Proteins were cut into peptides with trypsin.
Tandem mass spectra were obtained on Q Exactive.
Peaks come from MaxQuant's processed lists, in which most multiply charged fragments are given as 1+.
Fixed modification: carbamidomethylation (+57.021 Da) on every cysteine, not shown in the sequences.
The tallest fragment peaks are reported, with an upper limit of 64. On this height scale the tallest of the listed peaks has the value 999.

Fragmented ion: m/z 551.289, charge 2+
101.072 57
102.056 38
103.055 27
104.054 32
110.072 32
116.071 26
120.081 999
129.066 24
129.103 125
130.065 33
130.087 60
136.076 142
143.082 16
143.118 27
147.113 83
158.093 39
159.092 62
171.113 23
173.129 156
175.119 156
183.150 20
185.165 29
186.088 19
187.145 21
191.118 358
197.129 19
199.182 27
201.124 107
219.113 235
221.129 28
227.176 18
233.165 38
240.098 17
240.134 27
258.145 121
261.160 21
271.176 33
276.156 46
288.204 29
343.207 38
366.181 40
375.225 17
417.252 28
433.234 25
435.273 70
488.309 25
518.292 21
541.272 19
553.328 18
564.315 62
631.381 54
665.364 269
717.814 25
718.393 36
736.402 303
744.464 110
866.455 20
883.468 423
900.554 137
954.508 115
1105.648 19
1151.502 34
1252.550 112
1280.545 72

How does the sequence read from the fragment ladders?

With m/z 551.289 and charge 2+, the precursor has a neutral mass of 1100.563 Da.

y ions, from the C-terminus, starting at water plus a proton (19.018):
y1 175.119: +156.101 = R
y2 288.204: +113.085 = L/I
y3 435.273: +147.069 = F
y4 564.315: +129.042 = E
y5 665.364: +101.049 = T
y6 736.402: +71.038 = A
y7 883.468: +147.066 = F
y8 954.508: +71.040 = A
Final y -> MH+: 147.06 = F

b ions in order from the N-terminus, measured from a proton (1.007):
b2 219.113: +218.106 = a gap consistent with A + F
b3 366.181: +147.068 = F

The peptide FAFATEFLR is the match, with a theoretical mass of 1100.565 Da. The steps do not tell L from I, so the letters chosen there are not shown by the ladders.

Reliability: very high, 99%
Peak identities:
175.119	y1
288.204	y2
435.273	y3
564.315	y4
665.364	y5
736.402	y6
883.468	y7
954.508	y8
219.113	b2
366.181	b3
158.093	y1-NH3
271.176	y2-NH3
718.393	y6-H2O
433.234	y7-H2O(2+)
191.118	a2
233.165	internal FL-CO
261.160	internal FL
102.056	imm. E
120.081	imm. F